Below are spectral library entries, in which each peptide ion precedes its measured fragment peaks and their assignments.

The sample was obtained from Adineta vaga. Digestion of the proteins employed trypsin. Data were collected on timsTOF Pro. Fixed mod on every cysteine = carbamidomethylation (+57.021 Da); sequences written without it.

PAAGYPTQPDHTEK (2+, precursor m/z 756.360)
240.137 11 b3
297.150 9 b4
318.146 11 int GYP
353.184 11
396.153 10
415.199 14
432.223 61 a5
451.198 10 int PDHT
460.223 72 b5
465.176 9
480.275 9
511.224 9
514.271 14 y4
528.793 11
529.286 10
530.769 10
557.273 10 b6
569.266 11
573.294 9
576.772 9
594.785 10
597.440 11
604.824 9
608.788 9
611.831 10
624.782 10
626.802 14
629.802 11
629.835 24
629.850 15
634.298 11
672.324 18 y12^2+
672.812 18
692.811 14
694.320 11
695.370 10
706.846 10
707.817 9
708.332 19 y6-H2O
715.389 28
726.293 10
726.306 9
726.340 55 y6
726.439 9
729.380 9
747.359 37 parent-H2O^2+
749.396 34
753.357 9
758.385 32 a8
758.407 100
768.382 10 b8-H2O
777.356 15
786.382 36 b8
798.375 15
837.381 10 y7-NH3
854.398 18 y7
906.404 9
956.451 12
973.530 11
1035.512 11
1052.501 100 y9
1070.524 9
1258.669 9
1274.597 12
Confidence in the match: 99%

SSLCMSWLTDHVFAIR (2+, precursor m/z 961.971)
258.126 24
270.145 56 b3-H2O
288.156 30 b3
290.115 43
339.172 44
340.169 32
358.132 28
369.144 36
396.159 52
412.165 31
431.194 36
448.183 49 b4
448.193 28
465.255 26
507.308 40
538.357 39
540.218 25
542.217 56
594.282 28
599.245 26
605.375 55 y5
611.285 29
612.281 33
622.745 29
631.336 24
632.246 25
660.266 30
666.254 33 b6
672.861 27 y11^2+
673.358 52
690.919 41
709.862 26
738.387 40 y12^2+
739.375 35
742.441 67 y6
752.364 41
779.860 24
807.342 30
818.262 25
818.388 78 y13^2+
834.321 64 b7-H2O
836.489 24
838.390 27
843.491 62
848.423 27
852.320 25
857.926 26
865.450 56
868.463 27
952.528 29
952.957 53 parent-H2O^2+
954.454 25
955.479 35
958.506 77 y8
965.414 24 b8
981.287 39
1057.633 48
1071.598 100 y9
1072.586 54
1086.602 27
1170.714 26
1215.579 28
1235.479 28
1257.672 44 y10
Confidence in the match: 99%

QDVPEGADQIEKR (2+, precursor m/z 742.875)
244.093 30 b2
257.161 5
298.139 6
303.218 8 y2
325.150 14 b3-H2O
343.163 29 b3
355.163 4 int PEGA
365.150 6
404.214 4
431.179 5
458.746 5 y8^2+
461.661 5
470.189 6 int PEGAD
486.758 5
558.338 6
564.234 4
571.797 79 y10^2+
578.261 5
582.201 4
585.243 5
588.274 4
621.328 40 y11^2+
628.754 28
629.276 5
631.348 5
634.318 6
656.282 5
670.336 5
673.397 21 y5
677.839 5
678.269 4
678.329 6
681.320 7
684.329 4
686.269 8
686.839 32
689.811 4
690.829 9
695.395 7
702.296 5
706.837 4
710.775 5
711.372 5
724.863 6
726.360 4
733.866 50 parent-H2O^2+
734.364 100 parent-NH3^2+
736.009 5
736.339 23
744.857 4
744.887 15
745.349 11
785.323 7
788.426 11 y6
799.372 5
908.478 8
916.484 32 y8
923.353 4
972.500 9
1045.419 4
1045.536 13 y9
1076.478 14
1142.580 89 y10
1242.653 6
Confidence in the match: 99%

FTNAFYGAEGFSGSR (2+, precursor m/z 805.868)
287.135 4 int TNA
319.171 5 y3
333.155 8 int NAF
345.154 8 b3-H2O
363.167 18 b3
371.190 4
389.181 4 y4-NH3
406.209 17 y4
416.193 4 b4-H2O
417.177 4 b4-NH3
434.205 40 b4
517.241 4
530.253 4
536.252 16 y5-NH3
538.265 4
552.244 4
553.276 21 y5
563.259 5 b5-H2O
564.247 7 b5-NH3
579.260 4
581.271 25 b5
586.332 3
589.266 6 y11^2+
597.267 6
609.866 3
610.294 34 y6
610.328 3
620.311 5
643.293 3
667.385 10
673.303 4
682.302 4
685.828 5
698.325 4
700.324 4
716.339 4 a6
727.332 5
727.874 4
728.309 4
732.826 3
739.340 25 y7
741.335 5
741.366 7
744.335 11 b6
754.417 6
756.339 3
784.333 4 b7-NH3
797.365 18
797.877 5
810.373 27 y8
849.387 3 y9-H2O
867.395 100 y9
1030.460 76 y10
1101.039 4
1103.601 5
1111.545 5
1177.526 35 y11
1194.562 8
1195.545 4
1195.584 5
1248.567 6 y12
1250.580 5
1362.599 4 y13
1363.616 8
Confidence in the match: 99%